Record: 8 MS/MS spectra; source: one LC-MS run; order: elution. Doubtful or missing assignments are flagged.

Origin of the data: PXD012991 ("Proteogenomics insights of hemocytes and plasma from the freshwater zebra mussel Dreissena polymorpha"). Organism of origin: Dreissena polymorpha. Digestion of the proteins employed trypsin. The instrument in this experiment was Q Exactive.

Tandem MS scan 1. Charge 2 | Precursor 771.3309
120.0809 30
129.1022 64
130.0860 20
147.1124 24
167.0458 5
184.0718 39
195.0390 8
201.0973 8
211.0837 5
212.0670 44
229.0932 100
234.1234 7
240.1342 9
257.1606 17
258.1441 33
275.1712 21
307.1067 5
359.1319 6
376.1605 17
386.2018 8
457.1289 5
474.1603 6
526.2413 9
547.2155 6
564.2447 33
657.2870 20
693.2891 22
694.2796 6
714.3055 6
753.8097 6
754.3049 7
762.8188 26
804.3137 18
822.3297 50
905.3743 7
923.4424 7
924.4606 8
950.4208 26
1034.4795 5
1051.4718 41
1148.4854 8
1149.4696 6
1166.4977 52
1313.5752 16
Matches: none found

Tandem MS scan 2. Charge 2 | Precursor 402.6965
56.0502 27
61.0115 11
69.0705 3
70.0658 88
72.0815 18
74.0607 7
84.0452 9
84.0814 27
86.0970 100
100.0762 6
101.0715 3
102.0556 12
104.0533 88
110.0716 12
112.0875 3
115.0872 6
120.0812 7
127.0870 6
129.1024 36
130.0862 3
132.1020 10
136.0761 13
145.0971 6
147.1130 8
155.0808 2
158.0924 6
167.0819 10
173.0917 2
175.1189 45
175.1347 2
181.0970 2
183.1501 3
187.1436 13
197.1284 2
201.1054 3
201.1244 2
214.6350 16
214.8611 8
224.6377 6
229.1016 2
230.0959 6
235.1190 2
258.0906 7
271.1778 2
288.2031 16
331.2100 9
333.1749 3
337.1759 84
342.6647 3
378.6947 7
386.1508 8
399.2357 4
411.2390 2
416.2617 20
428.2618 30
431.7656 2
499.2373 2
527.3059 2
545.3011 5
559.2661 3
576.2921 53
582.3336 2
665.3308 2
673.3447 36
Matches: unassigned

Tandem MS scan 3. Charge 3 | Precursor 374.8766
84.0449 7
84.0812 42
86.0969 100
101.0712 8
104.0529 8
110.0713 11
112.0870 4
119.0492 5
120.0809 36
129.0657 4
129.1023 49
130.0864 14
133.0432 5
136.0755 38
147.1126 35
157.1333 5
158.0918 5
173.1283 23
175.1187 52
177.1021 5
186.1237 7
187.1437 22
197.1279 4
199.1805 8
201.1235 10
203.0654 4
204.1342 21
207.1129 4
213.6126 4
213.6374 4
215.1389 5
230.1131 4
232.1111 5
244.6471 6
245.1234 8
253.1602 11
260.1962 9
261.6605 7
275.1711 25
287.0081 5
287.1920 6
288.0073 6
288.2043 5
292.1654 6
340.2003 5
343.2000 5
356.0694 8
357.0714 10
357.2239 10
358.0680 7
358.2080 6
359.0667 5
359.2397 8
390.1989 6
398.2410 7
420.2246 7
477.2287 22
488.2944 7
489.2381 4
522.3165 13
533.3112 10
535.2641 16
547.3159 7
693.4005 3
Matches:
1. YKQLLSDAGK [confident]
Calculated mass: 1121.6081 Da
Fragment assignments: imm(Q-NH3) (84.0449); imm(K-NH3) (84.0812); imm(L/I) (86.0969); imm(Q) (101.0712); y1-H2O (129.1023); y1-NH3 (130.0864); imm(Y) (136.0755); y1 (147.1126); y2-H2O (186.1237); y2 (204.1342); y5-H2O^2+ (230.1131); y3 (275.1711); b2 (292.1654); y7-H2O^2+ (343.2000); b6-H2O^2+ (358.2080); y4 (390.1989); b3 (420.2246); y5 (477.2287); b4 (533.3112)

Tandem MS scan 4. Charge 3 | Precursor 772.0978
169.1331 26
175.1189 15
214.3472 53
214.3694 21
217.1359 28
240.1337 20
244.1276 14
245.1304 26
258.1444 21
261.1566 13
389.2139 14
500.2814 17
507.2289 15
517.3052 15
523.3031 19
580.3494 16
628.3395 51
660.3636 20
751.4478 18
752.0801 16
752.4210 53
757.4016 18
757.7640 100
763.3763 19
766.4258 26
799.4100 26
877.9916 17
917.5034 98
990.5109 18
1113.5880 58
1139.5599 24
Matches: unassigned

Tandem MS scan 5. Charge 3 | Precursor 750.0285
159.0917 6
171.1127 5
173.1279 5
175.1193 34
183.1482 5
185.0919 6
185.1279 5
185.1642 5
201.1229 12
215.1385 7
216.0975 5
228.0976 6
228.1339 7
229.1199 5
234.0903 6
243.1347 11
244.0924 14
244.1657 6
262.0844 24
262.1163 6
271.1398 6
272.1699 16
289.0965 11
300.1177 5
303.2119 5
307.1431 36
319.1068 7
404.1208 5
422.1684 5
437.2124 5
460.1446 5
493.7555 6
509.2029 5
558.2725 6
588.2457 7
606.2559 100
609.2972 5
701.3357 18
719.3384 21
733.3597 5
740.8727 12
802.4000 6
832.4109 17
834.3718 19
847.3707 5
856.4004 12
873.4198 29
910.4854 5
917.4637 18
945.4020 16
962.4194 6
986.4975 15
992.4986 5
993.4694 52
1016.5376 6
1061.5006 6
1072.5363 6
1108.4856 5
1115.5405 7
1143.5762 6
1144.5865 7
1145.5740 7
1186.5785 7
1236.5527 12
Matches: no peptide assigned

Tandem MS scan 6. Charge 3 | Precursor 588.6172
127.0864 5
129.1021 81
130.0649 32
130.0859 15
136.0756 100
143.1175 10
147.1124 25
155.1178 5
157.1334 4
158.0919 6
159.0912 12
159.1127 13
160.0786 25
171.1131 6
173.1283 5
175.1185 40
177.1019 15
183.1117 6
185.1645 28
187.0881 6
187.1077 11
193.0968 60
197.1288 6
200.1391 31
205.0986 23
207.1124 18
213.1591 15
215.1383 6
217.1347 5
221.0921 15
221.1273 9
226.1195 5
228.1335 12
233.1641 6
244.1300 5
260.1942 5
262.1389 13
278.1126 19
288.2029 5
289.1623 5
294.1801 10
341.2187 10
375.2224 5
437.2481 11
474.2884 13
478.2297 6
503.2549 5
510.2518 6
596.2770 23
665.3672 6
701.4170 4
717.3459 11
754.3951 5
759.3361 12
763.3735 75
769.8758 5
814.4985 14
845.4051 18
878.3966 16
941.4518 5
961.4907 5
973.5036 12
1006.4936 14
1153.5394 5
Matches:
1. GYGFVSFKDPNDYVR [probable]
Calculated mass: 1762.8315 Da; Protein match: RNA-binding protein 42 (DPMN_176341, A0A9D4E838); Organism: Dreissena polymorpha
Fragment assignments: imm(Y) (136.0756); y1-NH3 (158.0919); y1 (175.1185); a2 (193.0968); b2 (221.0921); b3 (278.1126); y3 (437.2481); int(SFKD) (478.2297); y6 (763.3735); y14-NH3^2+ (845.4051); y7 (878.3966); y8 (1006.4936)

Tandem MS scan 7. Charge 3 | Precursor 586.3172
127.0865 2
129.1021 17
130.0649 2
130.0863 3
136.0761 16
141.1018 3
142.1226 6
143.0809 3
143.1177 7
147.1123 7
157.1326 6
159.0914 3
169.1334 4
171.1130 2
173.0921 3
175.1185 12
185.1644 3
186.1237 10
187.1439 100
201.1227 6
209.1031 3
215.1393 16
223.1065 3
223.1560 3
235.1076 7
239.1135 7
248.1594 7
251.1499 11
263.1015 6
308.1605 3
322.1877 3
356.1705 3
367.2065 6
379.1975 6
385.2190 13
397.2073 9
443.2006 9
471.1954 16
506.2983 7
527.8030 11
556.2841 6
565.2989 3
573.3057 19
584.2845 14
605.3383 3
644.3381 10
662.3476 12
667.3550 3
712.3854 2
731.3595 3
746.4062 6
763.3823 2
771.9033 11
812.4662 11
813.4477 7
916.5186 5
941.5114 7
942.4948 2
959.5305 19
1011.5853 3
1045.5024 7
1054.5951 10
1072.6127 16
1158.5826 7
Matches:
1. TIDFAHLFGSGILHTK [confident]
Calculated mass: 1755.9308 Da; Protein match: PLD phosphodiesterase domain-containing protein (DPMN_088517, A0A9D4KU89); Organism: Dreissena polymorpha
Fragment assignments: y1-H2O (129.1021); y1-NH3 (130.0863); int(GI-CO) (143.1177); y1 (147.1123); int(GI) (171.1130); a2 (187.1439); int(AH) (209.1031); b2 (215.1393); int(HL-CO) (223.1560); int(DF-CO) (235.1076); int(HT) (239.1135); y2 (248.1594); int(HL) (251.1499); int(DF) (263.1015); int(AHL) (322.1877); int(FAH) (356.1705); y3-H2O (367.2065); y3 (385.2190); int(DFAH) (471.1954); y10-H2O^2+ (527.8030); y11^2+ (605.3383); y14^2+ (771.9033); y8 (812.4662); y9-H2O (941.5114); y9-NH3 (942.4948); y9 (959.5305); y10-H2O (1054.5951); y10 (1072.6127)

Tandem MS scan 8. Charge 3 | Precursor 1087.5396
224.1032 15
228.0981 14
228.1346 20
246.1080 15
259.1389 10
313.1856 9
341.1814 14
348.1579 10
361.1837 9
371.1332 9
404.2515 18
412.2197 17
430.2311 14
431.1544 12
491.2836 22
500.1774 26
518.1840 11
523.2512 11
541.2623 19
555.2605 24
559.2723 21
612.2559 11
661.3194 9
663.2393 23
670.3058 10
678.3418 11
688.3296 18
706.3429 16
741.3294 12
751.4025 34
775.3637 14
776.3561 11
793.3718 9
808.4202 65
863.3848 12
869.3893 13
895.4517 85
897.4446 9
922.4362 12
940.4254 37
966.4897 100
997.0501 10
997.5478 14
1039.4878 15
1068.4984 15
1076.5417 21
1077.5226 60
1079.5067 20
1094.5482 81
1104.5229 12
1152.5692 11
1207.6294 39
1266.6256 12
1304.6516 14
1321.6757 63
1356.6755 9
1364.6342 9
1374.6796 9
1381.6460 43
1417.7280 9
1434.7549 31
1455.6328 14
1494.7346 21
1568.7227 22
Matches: unknown